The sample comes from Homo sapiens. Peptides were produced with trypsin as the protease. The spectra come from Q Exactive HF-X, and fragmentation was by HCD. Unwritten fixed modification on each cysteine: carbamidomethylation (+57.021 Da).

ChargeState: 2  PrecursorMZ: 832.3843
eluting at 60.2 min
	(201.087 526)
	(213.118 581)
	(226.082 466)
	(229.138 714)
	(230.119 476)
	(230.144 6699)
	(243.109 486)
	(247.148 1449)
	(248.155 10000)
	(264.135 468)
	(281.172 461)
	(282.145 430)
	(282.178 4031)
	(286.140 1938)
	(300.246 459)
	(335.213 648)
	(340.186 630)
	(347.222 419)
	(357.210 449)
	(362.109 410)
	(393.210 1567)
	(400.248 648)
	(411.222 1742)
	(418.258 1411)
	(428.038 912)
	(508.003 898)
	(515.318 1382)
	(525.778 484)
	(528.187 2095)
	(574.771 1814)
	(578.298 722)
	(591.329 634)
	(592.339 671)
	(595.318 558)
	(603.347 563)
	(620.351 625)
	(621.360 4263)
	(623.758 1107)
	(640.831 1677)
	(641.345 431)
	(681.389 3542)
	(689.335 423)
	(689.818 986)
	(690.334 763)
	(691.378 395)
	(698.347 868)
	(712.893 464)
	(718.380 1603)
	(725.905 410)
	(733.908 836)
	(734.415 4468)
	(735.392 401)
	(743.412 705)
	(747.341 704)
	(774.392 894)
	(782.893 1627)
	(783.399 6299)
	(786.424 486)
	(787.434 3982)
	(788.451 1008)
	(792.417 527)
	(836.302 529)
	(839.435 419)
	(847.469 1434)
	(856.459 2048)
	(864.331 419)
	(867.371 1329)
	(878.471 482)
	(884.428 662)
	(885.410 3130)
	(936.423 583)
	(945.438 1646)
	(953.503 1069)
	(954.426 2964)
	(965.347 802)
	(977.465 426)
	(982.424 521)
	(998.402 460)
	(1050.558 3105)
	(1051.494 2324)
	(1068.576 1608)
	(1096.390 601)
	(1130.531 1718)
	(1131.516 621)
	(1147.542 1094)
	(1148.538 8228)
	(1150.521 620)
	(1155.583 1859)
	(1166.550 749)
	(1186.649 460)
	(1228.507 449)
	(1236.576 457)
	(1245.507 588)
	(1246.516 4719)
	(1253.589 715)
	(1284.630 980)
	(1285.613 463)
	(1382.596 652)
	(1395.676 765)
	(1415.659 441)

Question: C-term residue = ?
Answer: Lysine, K.

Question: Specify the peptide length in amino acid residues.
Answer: The peptide has 14 residues.

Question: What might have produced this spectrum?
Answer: AVDK(+4.03)PPS(+79.97)PS(+79.97)PIEMK(+4.03)
Confidence in the match: confident, 99%
Other contenders: n/a

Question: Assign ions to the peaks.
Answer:
248.155: internal-DK(+4.03)
282.178: y(2)
286.140: b(3)
340.186: internal-PIE
347.222: internal-VDK(+4.03)
362.109: internal-PPS(+79.97)
393.210: y(3)-H2O
400.248: b(4)-H2O
411.222: y(3)
418.258: b(4)
515.318: b(5)
574.771: y(10)-H3PO4++
578.298: b(11)-H3PO4++
603.347: y(5)-H2O
621.360: y(5)
623.758: y(10)++
640.831: y(11)-H3PO4++
681.389: b(7)-H3PO4
689.818: y(11)++
698.347: y(12)-H3PO4++
747.341: y(12)++
783.399: parent-H3PO4++
787.434: y(7)-H3PO4
885.410: y(7)
945.438: b(9)-H3PO4
954.426: y(8)-H3PO4
1051.494: y(9)-H3PO4
1148.538: y(10)-H3PO4
1155.583: b(11)-H3PO4
1228.507: y(10)-H2O
1246.516: y(10)
1284.630: b(12)-H3PO4
1382.596: b(12)
1395.676: y(12)-H3PO4
1415.659: b(13)-H3PO4

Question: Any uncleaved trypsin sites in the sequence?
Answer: None were missed.

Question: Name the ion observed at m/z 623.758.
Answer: m/z 623.758 is due to y(10)++, that is, the last 10 residues (PPSPSPIEMK), charge 2+.